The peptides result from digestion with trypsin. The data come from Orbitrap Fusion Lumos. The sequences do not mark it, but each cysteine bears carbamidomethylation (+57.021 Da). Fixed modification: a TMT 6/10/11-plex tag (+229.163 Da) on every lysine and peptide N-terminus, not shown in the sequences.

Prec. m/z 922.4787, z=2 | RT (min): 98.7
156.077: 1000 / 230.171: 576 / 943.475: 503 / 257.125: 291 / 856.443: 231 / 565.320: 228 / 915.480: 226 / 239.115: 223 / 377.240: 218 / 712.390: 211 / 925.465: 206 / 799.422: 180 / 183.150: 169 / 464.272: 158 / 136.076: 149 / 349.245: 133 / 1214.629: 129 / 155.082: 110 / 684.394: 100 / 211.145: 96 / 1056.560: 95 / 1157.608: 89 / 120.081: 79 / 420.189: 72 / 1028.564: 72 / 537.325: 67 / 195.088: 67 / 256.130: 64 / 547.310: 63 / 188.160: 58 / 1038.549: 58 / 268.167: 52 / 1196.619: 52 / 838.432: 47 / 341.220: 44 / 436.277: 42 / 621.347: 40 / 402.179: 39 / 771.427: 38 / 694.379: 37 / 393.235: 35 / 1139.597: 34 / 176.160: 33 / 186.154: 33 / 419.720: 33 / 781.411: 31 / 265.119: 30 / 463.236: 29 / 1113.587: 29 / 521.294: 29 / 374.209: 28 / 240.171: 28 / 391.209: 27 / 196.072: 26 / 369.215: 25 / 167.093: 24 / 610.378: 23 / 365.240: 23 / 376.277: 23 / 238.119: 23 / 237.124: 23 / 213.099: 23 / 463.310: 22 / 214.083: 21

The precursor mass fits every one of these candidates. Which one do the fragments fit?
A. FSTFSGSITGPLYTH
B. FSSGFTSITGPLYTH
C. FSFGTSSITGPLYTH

Option A, FSTFSGSITGPLYTH.

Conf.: 99%
Peaks accounted for: 120.081 imm. F, 136.076 imm. Y, 155.082 GP internal, 156.077 y1, 183.150 PL-CO internal, 211.145 PL internal, 230.171 tag ion, 237.124 YT-CO internal, 238.119 TGP-H2O internal, 239.115 y2-H2O, 256.130 TGP internal, 257.125 y2, 265.119 YT internal, 268.167 GPL internal, 349.245 a1, 369.215 ITGP internal, 374.209 PLY internal, 377.240 b1, 402.179 y3-H2O, 420.189 y3, 436.277 a2, 464.272 b2, 537.325 a3, 547.310 b3-H2O, 565.320 b3, 684.394 a4, 694.379 b4-H2O, 712.390 b4, 771.427 a5, 781.411 b5-H2O, 799.422 b5, 838.432 b6-H2O, 856.443 b6, 915.480 a7, 925.465 b7-H2O, 943.475 b7, 1028.564 a8, 1038.549 b8-H2O, 1056.560 b8, 1139.597 b9-H2O, 1157.608 b9, 1196.619 b10-H2O, 1214.629 b10